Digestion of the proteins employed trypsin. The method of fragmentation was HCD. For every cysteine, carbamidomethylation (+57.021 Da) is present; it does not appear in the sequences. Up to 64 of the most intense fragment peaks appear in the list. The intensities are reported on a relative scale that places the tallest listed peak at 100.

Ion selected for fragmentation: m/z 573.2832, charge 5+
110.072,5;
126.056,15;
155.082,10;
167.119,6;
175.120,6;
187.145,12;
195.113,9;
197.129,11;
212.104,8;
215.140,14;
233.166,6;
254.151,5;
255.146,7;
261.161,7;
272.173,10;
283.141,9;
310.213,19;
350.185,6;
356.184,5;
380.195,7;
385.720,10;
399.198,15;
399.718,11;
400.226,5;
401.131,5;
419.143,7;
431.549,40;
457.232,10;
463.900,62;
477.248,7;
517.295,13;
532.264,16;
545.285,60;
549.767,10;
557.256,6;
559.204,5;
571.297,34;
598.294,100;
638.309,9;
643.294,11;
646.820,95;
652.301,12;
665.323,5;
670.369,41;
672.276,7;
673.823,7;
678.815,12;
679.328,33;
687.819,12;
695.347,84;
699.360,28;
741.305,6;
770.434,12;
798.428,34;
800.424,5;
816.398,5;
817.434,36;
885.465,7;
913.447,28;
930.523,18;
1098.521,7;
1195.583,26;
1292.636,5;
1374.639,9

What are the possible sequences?
#1 SRGPFPGVSTDDSAVPPPGGAPHFGHYR, 99%

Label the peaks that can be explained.
598.294 [y11^2]; 646.820 [y12^2]; 695.347 [y13^2]; 463.900 [y13^3]; 545.285 [b5]; 431.549 [y12^3]; 798.428 [b8]; 679.328 [y5]; 913.447 [y7]; 699.360 [b7]; 1195.583 [y11]; 532.264 [y4]; 399.198 [y11^3]; 678.815 [b14-H2O^2]; 770.434 [a8]; 652.301 [b13^2]; 687.819 [b14^2]; 643.294 [b13-H2O^2]; 197.129 [internal VP]; 399.718 [b8^2]; 457.232 [y3-H2O]; 549.767 [y10^2]; 155.082 [internal GP]; 283.141 [internal PGGA]; 1374.639 [b14]; 195.113 [internal PP]; 638.309 [y12-NH3^2]; 212.104 [internal PGG]; 1098.521 [y10]; 380.195 [internal PPGGA]; 885.465 [b9]; 477.248 [internal PPPGGA]; 419.143 [internal STDD]; 175.120 [y1]; 350.185 [b7^2]; 167.119 [internal PP-CO]; 557.256 [internal PGVSTD]; 254.151 [internal PGV]; 816.398 [y6]; 1292.636 [y12]; 110.072 [immonium H]

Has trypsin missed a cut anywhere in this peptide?
1 found, after R2.

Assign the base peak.
Identity of m/z 598.294: y11^2 - the last 11 residues (PGGAPHFGHYR), charge 2+.